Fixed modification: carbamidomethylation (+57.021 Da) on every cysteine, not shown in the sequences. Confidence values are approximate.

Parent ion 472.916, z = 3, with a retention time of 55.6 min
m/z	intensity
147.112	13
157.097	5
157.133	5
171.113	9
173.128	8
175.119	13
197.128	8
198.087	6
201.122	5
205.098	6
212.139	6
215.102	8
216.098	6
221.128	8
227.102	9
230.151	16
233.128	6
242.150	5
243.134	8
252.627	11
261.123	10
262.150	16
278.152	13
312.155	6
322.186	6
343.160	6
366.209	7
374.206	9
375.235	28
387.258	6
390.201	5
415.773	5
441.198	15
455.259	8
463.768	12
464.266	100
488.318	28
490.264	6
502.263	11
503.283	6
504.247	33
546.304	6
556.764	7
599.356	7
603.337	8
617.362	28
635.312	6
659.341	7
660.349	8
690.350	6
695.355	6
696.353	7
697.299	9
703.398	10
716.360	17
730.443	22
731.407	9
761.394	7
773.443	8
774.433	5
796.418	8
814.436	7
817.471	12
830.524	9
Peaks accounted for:
- y1 +K, 147.11
- y2 +M, 278.15
- y4 +PE, 504.25
- y4^2, 252.63
- y6 +SV, 690.35
- b8, 814.44
- y2-NH3, 261.12
- b8-H2O, 796.42
ID: LKGEIDASVPEMK (0.99)
Modifications: none | Elemental formula: C61H105N15O21S | Matched intensity: 14% | Cleavages seen: 5 of 12 | From protein: Neuroblast differentiation-associated protein AHNAK isoform X20 (Ahnak, A0A9J7GVT0) | Protein positions: 1919-1931 | Measured neutral mass: 1415.726 Da | Order taken from the database: L1-A7, P10-E11

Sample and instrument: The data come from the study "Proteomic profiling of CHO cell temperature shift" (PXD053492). The sample comes from Cricetulus griseus. Conditions of this sample: strain: CHO-K1 (monoclonal antibody producing); material: cells; medium: SFM-II; treatment: temperature shift to 31 °C. The proteins underwent trypsin digestion. MS/MS on Orbitrap Eclipse, fragmentation by HCD.